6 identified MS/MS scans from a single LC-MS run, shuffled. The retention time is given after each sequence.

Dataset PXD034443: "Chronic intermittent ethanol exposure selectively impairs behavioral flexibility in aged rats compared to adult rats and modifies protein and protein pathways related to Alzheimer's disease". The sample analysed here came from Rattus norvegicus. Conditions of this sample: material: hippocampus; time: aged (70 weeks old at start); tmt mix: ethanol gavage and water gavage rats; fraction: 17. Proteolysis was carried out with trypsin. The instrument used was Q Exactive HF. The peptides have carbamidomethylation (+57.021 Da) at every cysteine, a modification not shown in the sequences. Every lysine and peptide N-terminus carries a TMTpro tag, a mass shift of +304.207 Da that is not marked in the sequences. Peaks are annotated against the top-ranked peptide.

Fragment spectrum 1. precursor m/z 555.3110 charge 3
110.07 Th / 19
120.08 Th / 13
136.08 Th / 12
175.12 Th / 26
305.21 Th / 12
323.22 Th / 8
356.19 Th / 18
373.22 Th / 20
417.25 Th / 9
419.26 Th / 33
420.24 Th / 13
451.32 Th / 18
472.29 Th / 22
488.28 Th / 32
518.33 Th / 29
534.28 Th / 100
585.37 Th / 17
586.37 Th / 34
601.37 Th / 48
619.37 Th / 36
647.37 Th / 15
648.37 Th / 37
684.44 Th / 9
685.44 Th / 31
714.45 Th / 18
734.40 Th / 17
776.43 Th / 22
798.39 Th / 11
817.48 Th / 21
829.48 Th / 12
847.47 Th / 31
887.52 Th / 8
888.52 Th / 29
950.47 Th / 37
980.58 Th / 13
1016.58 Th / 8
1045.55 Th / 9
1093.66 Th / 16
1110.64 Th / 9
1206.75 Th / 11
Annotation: 175.12 [y1] | 417.25 [y3] | 488.28 [y4] | 601.37 [y5] | 714.45 [y6] | 829.48 [y7] | 1045.55 [y9] | 419.26 [b1] | 518.33 [b2] | 619.37 [b3] | 734.40 [b4] | 950.47 [b6] | 305.21 [cleaved tag]
Leading candidate: NVTDTDILALER
Reliability: firm, 99%
Also possible: none in contention
Further peaks fit a co-eluting peptide: DNIQAMVIVPTR (3+), giving 373.22 [y3] | 472.29 [y4] | 534.28 [b2] | 585.37 [y5] | 647.37 [b3] | 684.44 [y6]
Retention time: 71.8 min

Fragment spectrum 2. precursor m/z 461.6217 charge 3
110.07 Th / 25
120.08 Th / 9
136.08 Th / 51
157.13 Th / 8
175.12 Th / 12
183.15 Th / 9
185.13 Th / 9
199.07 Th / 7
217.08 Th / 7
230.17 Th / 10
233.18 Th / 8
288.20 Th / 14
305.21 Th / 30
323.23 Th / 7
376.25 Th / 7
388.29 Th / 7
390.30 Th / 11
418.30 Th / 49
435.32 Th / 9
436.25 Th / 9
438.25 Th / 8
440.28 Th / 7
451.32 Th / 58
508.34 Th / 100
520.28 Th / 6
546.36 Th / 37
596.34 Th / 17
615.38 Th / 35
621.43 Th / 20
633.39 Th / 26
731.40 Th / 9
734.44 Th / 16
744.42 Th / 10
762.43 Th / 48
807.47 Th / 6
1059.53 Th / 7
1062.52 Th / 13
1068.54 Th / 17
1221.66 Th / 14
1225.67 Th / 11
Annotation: 451.32 [y1] | 508.34 [y2] | 621.43 [y3] | 418.30 [b1] | 546.36 [b2] | 633.39 [b3] | 762.43 [b4] | 615.38 [b3-H2O] | 744.42 [b4-H2O] | 390.30 [a1] | 734.44 [a4] | 199.07 [SE-H2O internal] | 217.08 [SE internal] | 305.21 [cleaved tag]
Leading candidate: LQSEIGK
Reliability: firm, 99%
Also possible: none in contention
Retention time: 50.5 min

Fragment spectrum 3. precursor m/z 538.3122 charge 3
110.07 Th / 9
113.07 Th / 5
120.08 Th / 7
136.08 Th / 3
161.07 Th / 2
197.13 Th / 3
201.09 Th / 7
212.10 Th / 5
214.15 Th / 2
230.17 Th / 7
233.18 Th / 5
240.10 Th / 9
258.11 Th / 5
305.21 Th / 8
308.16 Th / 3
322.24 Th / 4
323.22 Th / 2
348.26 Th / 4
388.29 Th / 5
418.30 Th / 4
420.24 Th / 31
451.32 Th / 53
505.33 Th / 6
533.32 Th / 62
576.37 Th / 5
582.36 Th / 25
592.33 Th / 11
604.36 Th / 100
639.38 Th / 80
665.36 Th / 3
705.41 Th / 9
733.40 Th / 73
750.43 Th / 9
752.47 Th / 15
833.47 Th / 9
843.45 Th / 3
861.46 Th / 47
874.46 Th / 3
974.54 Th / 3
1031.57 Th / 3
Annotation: 451.32 [y1] | 582.36 [y2] | 639.38 [y3] | 752.47 [y4] | 420.24 [b1] | 533.32 [b2] | 604.36 [b3] | 733.40 [b4] | 861.46 [b5] | 974.54 [b6] | 1031.57 [b7] | 843.45 [b5-H2O] | 505.33 [a2] | 576.37 [a3] | 705.41 [a4] | 833.47 [a5] | 201.09 [AE internal] | 240.10 [EQ-H2O internal] | 258.11 [EQ internal] | 305.21 [cleaved tag]
Leading candidate: DIAEQLGMK
Reliability: firm, 99%
Also possible: none in contention
Retention time: 68.7 min

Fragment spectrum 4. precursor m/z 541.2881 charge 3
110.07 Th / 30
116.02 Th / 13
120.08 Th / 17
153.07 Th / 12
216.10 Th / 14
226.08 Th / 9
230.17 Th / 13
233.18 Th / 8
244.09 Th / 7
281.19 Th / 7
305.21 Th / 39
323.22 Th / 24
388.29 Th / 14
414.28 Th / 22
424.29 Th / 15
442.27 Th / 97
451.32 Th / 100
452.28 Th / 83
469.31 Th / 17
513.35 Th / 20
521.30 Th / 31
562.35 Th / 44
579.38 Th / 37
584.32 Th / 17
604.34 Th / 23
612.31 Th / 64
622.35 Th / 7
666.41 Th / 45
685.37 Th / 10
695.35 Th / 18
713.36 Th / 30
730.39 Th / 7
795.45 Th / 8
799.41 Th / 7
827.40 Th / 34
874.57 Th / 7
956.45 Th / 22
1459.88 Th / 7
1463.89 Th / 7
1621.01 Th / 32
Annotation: 451.32 [y1] | 579.38 [y2] | 666.41 [y3] | 795.45 [y4] | 452.28 [b1] | 612.31 [b2] | 713.36 [b3] | 827.40 [b4] | 956.45 [b5] | 562.35 [y2-NH3] | 695.35 [b3-H2O] | 424.29 [a1] | 584.32 [a2] | 685.37 [a3] | 799.41 [a4] | 216.10 [TN internal] | 226.08 [NE-H2O internal] | 244.09 [NE internal] | 120.08 [imm F] | 305.21 [cleaved tag]
Leading candidate: FCTNESQK
Reliability: firm, 99%
Also possible: none in contention
Retention time: 39.1 min

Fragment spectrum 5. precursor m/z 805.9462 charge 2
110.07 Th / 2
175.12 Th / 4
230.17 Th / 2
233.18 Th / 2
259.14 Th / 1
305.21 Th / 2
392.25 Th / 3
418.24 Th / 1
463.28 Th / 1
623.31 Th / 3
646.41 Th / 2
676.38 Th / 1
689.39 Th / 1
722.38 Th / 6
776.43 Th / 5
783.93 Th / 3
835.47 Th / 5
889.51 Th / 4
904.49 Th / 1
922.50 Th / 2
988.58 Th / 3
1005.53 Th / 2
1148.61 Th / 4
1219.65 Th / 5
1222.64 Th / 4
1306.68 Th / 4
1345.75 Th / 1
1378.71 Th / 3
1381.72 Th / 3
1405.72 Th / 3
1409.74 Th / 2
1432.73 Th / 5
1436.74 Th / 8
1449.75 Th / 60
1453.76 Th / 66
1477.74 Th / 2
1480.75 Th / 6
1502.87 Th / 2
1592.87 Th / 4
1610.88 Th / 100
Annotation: 175.12 [y1] | 689.39 [y6] | 776.43 [y7] | 889.51 [y8] | 988.58 [y9] | 1148.61 [y10] | 1219.65 [y11] | 392.25 [b1] | 463.28 [b2] | 623.31 [b3] | 722.38 [b4] | 835.47 [b5] | 922.50 [b6] | 1222.64 [b9] | 259.14 [y2-NH3] | 904.49 [b6-H2O] | 1005.53 [b7-H2O] | 1610.88 [parent] | 305.21 [cleaved tag]
Leading candidate: SACVLSTQAITR
Reliability: firm, 99%
Also possible: none in contention
Retention time: 50.9 min

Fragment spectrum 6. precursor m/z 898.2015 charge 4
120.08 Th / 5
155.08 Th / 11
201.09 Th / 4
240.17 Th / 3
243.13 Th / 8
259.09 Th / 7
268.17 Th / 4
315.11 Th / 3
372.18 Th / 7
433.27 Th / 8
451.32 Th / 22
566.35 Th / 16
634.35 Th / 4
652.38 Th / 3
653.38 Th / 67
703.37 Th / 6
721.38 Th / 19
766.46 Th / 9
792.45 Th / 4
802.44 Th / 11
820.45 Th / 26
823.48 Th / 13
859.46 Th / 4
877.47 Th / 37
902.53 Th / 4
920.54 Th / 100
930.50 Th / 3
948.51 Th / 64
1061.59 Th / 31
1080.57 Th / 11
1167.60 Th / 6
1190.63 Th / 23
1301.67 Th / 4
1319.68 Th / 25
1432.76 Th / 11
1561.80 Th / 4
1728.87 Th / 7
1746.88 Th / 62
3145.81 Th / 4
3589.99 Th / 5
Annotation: 451.32 [y1] | 566.35 [y2] | 653.38 [y3] | 766.46 [y4] | 823.48 [y5] | 920.54 [y6] | 1080.57 [y7] | 1167.60 [y8] | 433.27 [b1] | 634.35 [b4] | 721.38 [b5] | 820.45 [b6] | 877.47 [b7] | 948.51 [b8] | 1061.59 [b9] | 1190.63 [b10] | 1319.68 [b11] | 1432.76 [b12] | 1561.80 [b13] | 1746.88 [b15] | 902.53 [y6-H2O] | 703.37 [b5-H2O] | 802.44 [b6-H2O] | 859.46 [b7-H2O] | 930.50 [b8-H2O] | 1301.67 [b11-H2O] | 1728.87 [b15-H2O] | 792.45 [a6] | 155.08 [PG internal] | 201.09 [AE internal] | 243.13 [LE internal] | 259.09 [EE internal] | 268.17 [PGI internal] | 315.11 [CPG internal] | 372.18 [LEE internal] | 120.08 [imm F]
Leading candidate: QSGGSVGALEELENAFSLAEESCPGISDK
Reliability: firm, 99%
Also possible: none in contention
Retention time: 102.1 min